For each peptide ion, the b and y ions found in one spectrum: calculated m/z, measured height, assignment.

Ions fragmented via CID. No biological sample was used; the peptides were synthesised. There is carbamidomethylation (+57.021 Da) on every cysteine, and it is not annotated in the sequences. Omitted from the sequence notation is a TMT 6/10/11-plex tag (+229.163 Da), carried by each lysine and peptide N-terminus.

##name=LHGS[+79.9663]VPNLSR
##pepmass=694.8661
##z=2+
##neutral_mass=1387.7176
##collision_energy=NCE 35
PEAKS
	262.1510=40 "y2+"
	343.2543=400 "b1+"
	375.2350=50 "y3+"
	402.2043=20 "b5++"
	455.2131=30 "y8++"
	480.3132=180 "b2+"
	489.2780=50 "y4+"
	507.7522=30 "b7++"
	523.7426=60 "y9++"
	537.3347=120 "b3+"
	564.2943=70 "b8++"
	586.3307=1000 "y5+"
	607.8102=200 "b9++"
	685.3992=870 "y6+"
	704.3330=50 "b4+"
	803.4014=70 "b5+"
	852.3975=40 "y7+"
	900.4542=30 "b6+"
	909.4189=50 "y8+"
	1014.4971=90 "b7+"
	1046.4779=200 "y9+"
	1127.5812=50 "b8+"
	1214.6132=120 "b9+"
END

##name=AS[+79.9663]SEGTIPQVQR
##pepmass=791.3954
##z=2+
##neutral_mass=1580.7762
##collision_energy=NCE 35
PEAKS
	301.2073=110 "b1+"
	303.1775=30 "y2+"
	370.7243=300 "y6++"
	402.2459=70 "y3+"
	449.7589=10 "y8++"
	468.2057=90 "b2+"
	514.2802=30 "y9++"
	530.3045=80 "y4+"
	555.2377=70 "b3+"
	557.7962=40 "y10++"
	627.3573=1000 "y5+"
	641.2953=60 "y11++"
	684.2803=270 "b4+"
	740.4413=340 "y6+"
	841.4890=140 "y7+"
	842.3494=70 "b6+"
	898.5105=370 "y8+"
	955.4335=150 "b7+"
	1027.5531=130 "y9+"
	1052.4863=40 "b8+"
	1114.5851=420 "y10+"
	1180.5448=40 "b9+"
	1279.6133=60 "b10+"
	1281.5835=30 "y11+"
	1407.6719=130 "b11+"
END

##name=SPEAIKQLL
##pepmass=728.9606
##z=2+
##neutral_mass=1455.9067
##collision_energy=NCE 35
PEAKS
	317.2022=250 "b1+"
	542.8420=125 "b6++"
	543.2976=250 "b3+"
	570.8631=125 "y8++"
	606.8713=575 "b7++"
	614.3347=175 "b4+"
	663.4133=1000 "b8++"
	843.5865=50 "y5+"
	914.6236=150 "y6+"
	1140.7190=375 "y8+"
END

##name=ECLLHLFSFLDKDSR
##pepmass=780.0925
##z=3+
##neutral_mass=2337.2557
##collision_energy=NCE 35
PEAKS
	262.1510=207 "y2+"
	359.2128=34 "b1+"
	367.7216=103 "y4++"
	441.7389=138 "b5++"
	498.2809=69 "b6++"
	519.2435=34 "b2+"
	571.8151=34 "b7++"
	615.3311=69 "b8++"
	632.3275=69 "b3+"
	672.3615=34 "y9++"
	734.4358=69 "y4+"
	745.4116=310 "b4+"
	797.4330=34 "y11++"
	802.9208=34 "b11++"
	849.4628=69 "y5+"
	853.9750=69 "y12++"
	882.4705=69 "b5+"
	981.5498=69 "b12++"
	990.5323=69 "y14++"
	995.5546=34 "b6+"
	1039.0632=1000 "b13++"
	1082.5792=69 "b14++"
	1196.6472=34 "y8+"
	1343.7157=34 "y9+"
	1604.8345=69 "b11+"
END

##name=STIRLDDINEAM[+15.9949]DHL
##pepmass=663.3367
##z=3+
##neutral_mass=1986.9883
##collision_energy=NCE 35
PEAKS
	269.1608=87 "y2+"
	344.2212=43 "b4++"
	458.2767=391 "b6++"
	479.7186=43 "y8++"
	515.7902=652 "b7++"
	531.2231=87 "y4+"
	572.3322=87 "b8++"
	602.2603=87 "y5+"
	629.3536=217 "b9++"
	651.2875=174 "y11++"
	693.8749=478 "b10++"
	729.3935=391 "b11++"
	802.9112=348 "b12++"
	845.3458=87 "y7+"
	860.4247=1000 "b13++"
	915.5461=130 "b6+"
	928.9542=43 "b14++"
	958.4299=130 "y8+"
	1073.4568=43 "y9+"
END

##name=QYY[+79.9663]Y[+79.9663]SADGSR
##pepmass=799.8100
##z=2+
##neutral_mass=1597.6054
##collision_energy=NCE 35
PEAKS
	262.1510=40 "y2+"
	319.1725=640 "y3+"
	358.2288=190 "b1+"
	418.1527=20 "y7++"
	434.1994=80 "y4+"
	505.2365=50 "y5+"
	521.2921=140 "b2+"
	539.6675=40 "y8++"
	592.2686=80 "y6+"
	621.1992=10 "y9++"
	764.3218=280 "b3+"
	835.2982=30 "y7+"
	1007.3514=70 "b4+"
	1078.3279=70 "y8+"
	1094.3834=50 "b5+"
	1165.4205=80 "b6+"
	1241.3912=160 "y9+"
	1280.4475=1000 "b7+"
	1337.4690=40 "b8+"
	1424.5010=70 "b9+"
END

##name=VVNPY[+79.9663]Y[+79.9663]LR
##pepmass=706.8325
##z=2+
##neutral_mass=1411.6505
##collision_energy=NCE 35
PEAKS
	288.2030=30 "y2+"
	329.2386=510 "b1+"
	428.3070=820 "b2+"
	436.1612=20 "y5++"
	531.2327=40 "y3+"
	542.3500=1000 "b3+"
	639.4027=20 "b4+"
	774.2623=80 "y4+"
	871.3151=990 "y5+"
	882.4324=110 "b5+"
	985.3580=870 "y6+"
	1084.4264=380 "y7+"
	1125.4620=60 "b6+"
	1238.5461=150 "b7+"
END

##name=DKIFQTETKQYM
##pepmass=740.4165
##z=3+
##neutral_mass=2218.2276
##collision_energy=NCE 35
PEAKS
	313.1216=54 "y2+"
	345.1971=459 "b1+"
	351.7312=189 "b2++"
	408.2732=297 "b3++"
	481.8074=594 "b4++"
	545.8367=811 "b5++"
	565.2917=108 "y7++"
	596.3605=432 "b6++"
	629.3210=54 "y8++"
	660.8818=1000 "b7++"
	702.4550=243 "b2+"
	711.4056=324 "b8++"
	759.3972=27 "y10++"
	798.4381=351 "y4+"
	815.5391=162 "b3+"
	890.0346=270 "b9++"
	899.4858=648 "y5+"
	938.0261=459 "y11++"
	954.0639=135 "b10++"
	962.6075=162 "b4+"
	1028.5284=297 "y6+"
	1035.5956=54 "b11++"
	1090.6661=108 "b5+"
	1129.5760=405 "y7+"
	1191.7137=27 "b6+"
	1257.6346=135 "y8+"
	1320.7563=54 "b7+"
	1404.7031=135 "y9+"
	1421.8041=27 "b8+"
	1517.7871=27 "y10+"
END

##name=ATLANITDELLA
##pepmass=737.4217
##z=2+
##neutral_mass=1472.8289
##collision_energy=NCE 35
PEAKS
	515.3391=400 "b3+"
	586.3762=200 "b4+"
	661.3403=200 "y6+"
	813.5032=1000 "b6+"
	914.5508=600 "b7+"
	1158.6204=800 "b9+"
	1271.7045=600 "b10+"
END

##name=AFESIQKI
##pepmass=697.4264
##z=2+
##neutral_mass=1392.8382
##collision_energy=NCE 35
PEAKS
	301.2073=240 "b1+"
	448.2757=210 "b2+"
	489.3598=300 "y2+"
	547.3264=10 "y7++"
	577.3184=520 "b3+"
	617.4184=600 "y3+"
	631.8791=1000 "b7++"
	664.3503=390 "b4+"
	730.5024=160 "y4+"
	777.4344=240 "b5+"
	817.5345=600 "y5+"
	905.4930=290 "b6+"
	946.5771=280 "y6+"
	1093.6455=390 "y7+"
END

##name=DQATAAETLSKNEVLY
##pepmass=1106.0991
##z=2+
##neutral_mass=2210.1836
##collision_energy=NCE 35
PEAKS
	345.1971=70 "b1+"
	473.2557=70 "b2+"
	544.2928=80 "b3+"
	645.3405=90 "b4+"
	716.3776=120 "b5+"
	787.4147=130 "b6+"
	787.9431=150 "b11++"
	844.9646=100 "b12++"
	909.4859=1000 "b13++"
	916.4573=170 "b7+"
	959.0201=750 "b14++"
	994.5771=70 "y6+"
	1015.5621=1000 "b15++"
	1017.5050=100 "b8+"
	1081.6091=100 "y7+"
	1130.5891=70 "b9+"
	1194.6931=60 "y8+"
	1217.6211=40 "b10+"
	1295.7408=130 "y9+"
	1424.7834=80 "y10+"
	1495.8206=100 "y11+"
	1566.8577=60 "y12+"
	1574.8790=10 "b11+"
	1667.9053=60 "y13+"
	1738.9425=30 "y14+"
	1867.0010=40 "y15+"
END

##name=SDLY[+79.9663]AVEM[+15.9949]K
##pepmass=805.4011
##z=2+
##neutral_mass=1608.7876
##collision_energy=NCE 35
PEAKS
	317.2022=40 "b1+"
	376.2757=150 "y1+"
	432.2292=330 "b2+"
	523.3112=100 "y2+"
	545.3132=70 "b3+"
	589.7901=20 "y7++"
	652.3537=80 "y3+"
	751.4221=1000 "y4+"
	788.3429=100 "b4+"
	822.4592=60 "y5+"
	859.3800=70 "b5+"
	958.4484=120 "b6+"
	1065.4889=40 "y6+"
	1087.4910=210 "b7+"
	1178.5730=230 "y7+"
	1234.5264=70 "b8+"
	1293.6000=50 "y8+"
END